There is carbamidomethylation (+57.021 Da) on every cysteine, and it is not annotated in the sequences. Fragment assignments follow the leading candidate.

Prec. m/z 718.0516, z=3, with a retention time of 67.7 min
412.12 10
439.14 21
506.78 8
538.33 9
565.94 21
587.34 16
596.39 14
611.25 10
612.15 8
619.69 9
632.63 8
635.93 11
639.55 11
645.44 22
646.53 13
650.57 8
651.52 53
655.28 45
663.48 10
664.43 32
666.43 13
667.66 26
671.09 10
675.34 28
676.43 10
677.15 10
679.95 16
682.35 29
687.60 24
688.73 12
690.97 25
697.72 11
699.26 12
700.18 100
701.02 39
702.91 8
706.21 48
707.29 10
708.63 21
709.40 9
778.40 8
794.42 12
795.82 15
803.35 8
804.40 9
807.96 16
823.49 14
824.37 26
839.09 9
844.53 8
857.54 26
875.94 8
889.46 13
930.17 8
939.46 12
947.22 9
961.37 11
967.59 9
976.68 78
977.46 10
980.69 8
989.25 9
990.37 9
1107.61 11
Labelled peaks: 439.14 is y3 +YTR | 538.33 is y4 +V | 666.43 is y5 +Q | 794.42 is y6 +Q | 596.39 is y10²⁺ | 976.68 is y17²⁺ | 803.35 is b7 | 961.37 is b9 +SA | 679.95 is b13²⁺ | 807.96 is b15²⁺ +QQ | 857.54 is b16²⁺ +V | 889.46 is y7-H2O | 980.69 is b18-H2O²⁺ | 675.34 is b6 or y12²⁺
Call: VTPTYLQSAGLNLQQVYTR
Confidence in the match: 95%
Elemental formula: C96H154N26O30
Explained intensity: 24%
Bond coverage: 7 of 18
Observed mass: 2151.133 Da

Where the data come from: Digestion was done with trypsin. The fragmentation method was CID. Expect fragment mass errors of up to 0.5 m/z.